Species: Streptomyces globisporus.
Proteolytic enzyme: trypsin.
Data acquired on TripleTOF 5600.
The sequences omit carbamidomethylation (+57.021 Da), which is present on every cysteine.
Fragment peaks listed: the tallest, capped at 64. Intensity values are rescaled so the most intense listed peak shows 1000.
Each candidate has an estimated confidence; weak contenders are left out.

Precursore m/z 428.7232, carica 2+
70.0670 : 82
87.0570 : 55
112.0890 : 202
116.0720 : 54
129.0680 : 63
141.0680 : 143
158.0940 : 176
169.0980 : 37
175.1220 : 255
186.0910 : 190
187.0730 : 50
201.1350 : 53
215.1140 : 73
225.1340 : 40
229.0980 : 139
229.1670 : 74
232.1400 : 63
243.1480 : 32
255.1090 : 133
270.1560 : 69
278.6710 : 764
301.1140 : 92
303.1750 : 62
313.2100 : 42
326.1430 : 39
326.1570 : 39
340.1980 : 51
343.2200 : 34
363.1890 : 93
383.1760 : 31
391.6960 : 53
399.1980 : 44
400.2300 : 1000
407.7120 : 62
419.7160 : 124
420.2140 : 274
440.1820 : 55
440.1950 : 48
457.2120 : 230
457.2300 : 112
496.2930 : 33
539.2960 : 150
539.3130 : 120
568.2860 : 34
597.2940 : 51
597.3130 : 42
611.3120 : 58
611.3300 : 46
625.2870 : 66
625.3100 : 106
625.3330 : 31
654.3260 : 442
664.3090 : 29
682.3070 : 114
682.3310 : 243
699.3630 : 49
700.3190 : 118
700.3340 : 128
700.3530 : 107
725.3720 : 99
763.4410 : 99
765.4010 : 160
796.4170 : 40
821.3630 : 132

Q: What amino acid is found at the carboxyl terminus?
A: R, that is, arginine.

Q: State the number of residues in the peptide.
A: 9 residues in total.

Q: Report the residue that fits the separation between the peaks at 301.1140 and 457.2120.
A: Gap 156.0980: arginine (R), residue mass 156.1011.

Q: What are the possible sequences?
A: GGADRPAGR
How sure: 99%

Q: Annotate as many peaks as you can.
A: {"y1": 175.1220, "y2": 232.1400, "y3": 303.1750, "y4": 400.2300, "y5++": 278.6710, "b3": 186.0910, "b4": 301.1140, "b5": 457.2120, "b7": 625.3100, "b8": 682.3310, "y2-NH3": 215.1140, "y5-NH3": 539.3130, "y5-NH3++": 270.1560, "y6-NH3": 654.3260, "y7-NH3": 725.3720, "y7-NH3++": 363.1890, "y8-NH3++": 391.6960, "b5-NH3": 440.1950, "b8-H2O": 664.3090, "a2": 87.0570, "a3": 158.0940, "a7": 597.3130, "p-H2O++": 419.7160, "p-NH3++": 420.2140, "PA internal": 169.0980, "AD internal": 187.0730, "Imm-P": 70.0670}

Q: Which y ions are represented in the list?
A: y1, y2, y3, y4 and y5.